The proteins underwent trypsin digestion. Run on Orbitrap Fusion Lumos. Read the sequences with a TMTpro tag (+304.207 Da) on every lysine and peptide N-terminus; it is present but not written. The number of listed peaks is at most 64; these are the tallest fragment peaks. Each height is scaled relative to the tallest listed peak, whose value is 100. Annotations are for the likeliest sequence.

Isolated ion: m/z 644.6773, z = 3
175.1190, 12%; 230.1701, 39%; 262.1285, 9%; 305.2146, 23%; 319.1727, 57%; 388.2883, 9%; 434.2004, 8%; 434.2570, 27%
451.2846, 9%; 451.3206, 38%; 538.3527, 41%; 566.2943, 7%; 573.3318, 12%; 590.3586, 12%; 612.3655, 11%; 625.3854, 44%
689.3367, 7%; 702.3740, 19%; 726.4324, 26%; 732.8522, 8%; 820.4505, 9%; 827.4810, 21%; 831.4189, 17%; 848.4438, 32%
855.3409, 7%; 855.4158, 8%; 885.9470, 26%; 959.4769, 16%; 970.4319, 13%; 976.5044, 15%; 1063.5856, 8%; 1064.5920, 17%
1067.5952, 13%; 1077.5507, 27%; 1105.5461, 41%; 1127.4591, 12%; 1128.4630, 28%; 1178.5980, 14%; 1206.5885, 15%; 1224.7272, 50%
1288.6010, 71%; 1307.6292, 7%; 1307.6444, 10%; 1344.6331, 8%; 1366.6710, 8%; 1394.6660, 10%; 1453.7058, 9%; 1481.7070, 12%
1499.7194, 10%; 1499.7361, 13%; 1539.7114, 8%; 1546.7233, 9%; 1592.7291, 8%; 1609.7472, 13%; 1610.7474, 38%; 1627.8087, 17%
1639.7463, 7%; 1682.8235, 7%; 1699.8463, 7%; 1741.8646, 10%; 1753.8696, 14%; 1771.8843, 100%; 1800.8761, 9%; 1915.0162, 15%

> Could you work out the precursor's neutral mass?
By the relation M = (m/z − 1.00728) × 3, M is 1931.010 Da.

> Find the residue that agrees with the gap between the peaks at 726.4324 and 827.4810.
Subtraction gives 101.0486, which matches the residue mass of threonine (T) (101.0477).

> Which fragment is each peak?
intact tag (305.21), b1 (434.26), y1 (451.32), y2 (538.35), b2-17 (573.33), b2 (590.36), y3 (625.39), b3-17 (702.37), y4 (726.43), a4 (820.45), y5 (827.48), b4-17 (831.42), b4 (848.44), b5-17 (959.48), b5 (976.50), a6 (1077.55), b6 (1105.55), a7 (1178.60), b7 (1206.59), b8 (1307.64), a9 (1366.67), b9 (1394.67), a10 (1453.71), b10 (1481.71)

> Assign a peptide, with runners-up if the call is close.
1) EREEQETTSSK | very strong, 99%

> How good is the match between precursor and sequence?
m/z (calc) = 644.6770; error = +0.4 ppm.

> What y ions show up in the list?
y1, y2, y3, y4 and y5.